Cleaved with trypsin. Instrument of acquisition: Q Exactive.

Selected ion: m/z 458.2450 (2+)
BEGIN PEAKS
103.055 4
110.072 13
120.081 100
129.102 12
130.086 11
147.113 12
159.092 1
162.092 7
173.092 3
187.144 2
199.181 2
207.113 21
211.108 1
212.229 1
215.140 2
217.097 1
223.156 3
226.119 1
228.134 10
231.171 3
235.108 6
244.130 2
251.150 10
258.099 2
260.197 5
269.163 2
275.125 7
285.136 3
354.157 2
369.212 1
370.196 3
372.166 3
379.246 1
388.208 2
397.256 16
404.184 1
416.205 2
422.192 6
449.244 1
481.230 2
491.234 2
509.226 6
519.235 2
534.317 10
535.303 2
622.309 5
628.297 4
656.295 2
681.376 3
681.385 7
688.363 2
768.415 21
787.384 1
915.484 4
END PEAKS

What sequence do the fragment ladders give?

For precursor m/z 458.2450 and charge 2+: neutral mass 914.475 Da.

Series: y; read from: C-terminus; start: water plus a proton (19.018):
y1 147.113: +128.095 = K
y2 260.197: +113.084 = L/I
y3 397.256: +137.059 = H
y4 534.317: +137.061 = H
y5 681.385: +147.068 = F
y6 768.415: +87.030 = S
From the final y ion to the full peptide (MH+): 147.07 = F

The b series goes from the N-terminus, and its starting value is a proton (1.007):
b2 235.108: +234.101 = a mass that would fit A + Y, or F + S, or H + P
b4 519.235: +284.127 = a mass that would fit F + H
b5 656.295: +137.060 = H
From the final b ion to the full peptide (MH+, water subtracted): 241.18 = a mass that would fit K + L/I

So the match is FSFHHLK, and its mass works out to 914.476 Da. Note that the steps do not separate L from I.

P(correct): 99%
Ions assigned: {"y1+": 147.113, "y2+": 260.197, "y3+": 397.256, "y4+": 534.317, "y5+": 681.385, "y6+": 768.415, "b2+": 235.108, "b4+": 519.235, "b5+": 656.295, "y1-H2O+": 129.102, "y1-NH3+": 130.086, "y3-H2O+": 379.246, "b2-H2O+": 217.097, "a2+": 207.113, "a5+": 628.297, "precursor-H2O++": 449.244, "precursor+": 915.484, "internal-HL-CO": 223.156, "internal-HL": 251.150, "internal-HH": 275.125, "internal-FH": 285.136, "internal-SFH-H2O": 354.157, "internal-SFH": 372.166, "internal-HHL": 388.208, "internal-FHH": 422.192, "internal-SFHH": 509.226, "immonium H": 110.072, "immonium F": 120.081}